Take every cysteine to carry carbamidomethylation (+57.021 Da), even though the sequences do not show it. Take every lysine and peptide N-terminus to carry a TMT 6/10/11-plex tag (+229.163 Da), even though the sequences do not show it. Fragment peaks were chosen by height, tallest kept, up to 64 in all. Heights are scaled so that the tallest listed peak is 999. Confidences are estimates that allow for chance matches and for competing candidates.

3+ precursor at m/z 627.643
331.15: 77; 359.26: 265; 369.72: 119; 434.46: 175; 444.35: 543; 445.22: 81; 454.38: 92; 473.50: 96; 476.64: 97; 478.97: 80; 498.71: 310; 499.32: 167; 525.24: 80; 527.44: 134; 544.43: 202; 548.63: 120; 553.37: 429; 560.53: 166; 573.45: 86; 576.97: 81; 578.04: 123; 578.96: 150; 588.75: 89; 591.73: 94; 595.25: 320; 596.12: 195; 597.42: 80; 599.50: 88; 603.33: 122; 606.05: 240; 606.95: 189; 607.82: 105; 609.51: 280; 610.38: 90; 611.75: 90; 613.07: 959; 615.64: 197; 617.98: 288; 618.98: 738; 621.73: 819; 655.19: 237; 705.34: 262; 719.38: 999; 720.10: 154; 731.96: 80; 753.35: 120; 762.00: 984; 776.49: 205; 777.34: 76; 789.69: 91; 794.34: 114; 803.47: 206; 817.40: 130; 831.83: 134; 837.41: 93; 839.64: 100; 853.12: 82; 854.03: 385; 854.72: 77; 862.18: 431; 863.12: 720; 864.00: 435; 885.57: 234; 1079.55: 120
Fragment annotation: y4 at 444.35 | y5 +E(na) at 595.25 | y10(2+) at 498.71 | y15(2+) at 762.00 | b1 +E at 359.26 | b3 +PA at 527.44 | b4 +Q at 655.19 | b6 +TE at 885.57 | b12(2+) at 719.38 | b14(2+) +PA at 803.47 | b15(2+) +T at 854.03 | a1 at 331.15 | prec-18(3+) at 621.73 | y4 13C at 445.22
Potential peptides:
#1 EPAQTEAAASTEPATR plus a sodium ion in place of a proton (+21.982 Da), site not determined (0.40)
#2 something unlisted (0.60)
Observed mass: 1879.907 Da

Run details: Biological source: Homo sapiens. Digest: trypsin. Instrument = Orbitrap Fusion Lumos; fragmentation = CID. MS2 resolution: low (0.5 m/z tolerance).